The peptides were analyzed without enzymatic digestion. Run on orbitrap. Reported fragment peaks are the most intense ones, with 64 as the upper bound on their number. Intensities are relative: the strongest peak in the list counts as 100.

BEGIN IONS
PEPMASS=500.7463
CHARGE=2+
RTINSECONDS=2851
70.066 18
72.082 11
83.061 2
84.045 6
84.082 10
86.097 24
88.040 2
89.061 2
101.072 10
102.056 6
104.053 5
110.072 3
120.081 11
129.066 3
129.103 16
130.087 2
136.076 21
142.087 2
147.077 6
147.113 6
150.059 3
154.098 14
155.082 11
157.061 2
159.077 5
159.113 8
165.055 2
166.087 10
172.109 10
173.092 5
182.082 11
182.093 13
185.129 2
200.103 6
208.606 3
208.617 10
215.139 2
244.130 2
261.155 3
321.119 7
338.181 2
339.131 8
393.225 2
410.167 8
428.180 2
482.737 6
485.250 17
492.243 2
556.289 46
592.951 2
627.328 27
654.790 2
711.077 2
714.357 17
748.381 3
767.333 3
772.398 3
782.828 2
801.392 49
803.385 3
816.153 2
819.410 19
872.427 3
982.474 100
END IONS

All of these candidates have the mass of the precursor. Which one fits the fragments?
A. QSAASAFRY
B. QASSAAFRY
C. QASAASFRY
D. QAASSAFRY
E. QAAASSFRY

B - QASSAAFRY. b and y ion matches: 7 for A, 10 for B, 8 for C, 8 for D and 7 for E.

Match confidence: 0.99
Peak identities:
y7 801.392
y4 556.289
y5 627.328
imm(Y) 136.076
b8 819.410
y3 485.250
y6 714.357
b2-H2O 182.093
imm(F) 120.081
y1 182.082
a2 172.109
a1 101.072
imm(Q-NH3) 84.045
b2 200.103
int. AS 159.077
y8 872.427
b5-NH3 428.180
y2 338.181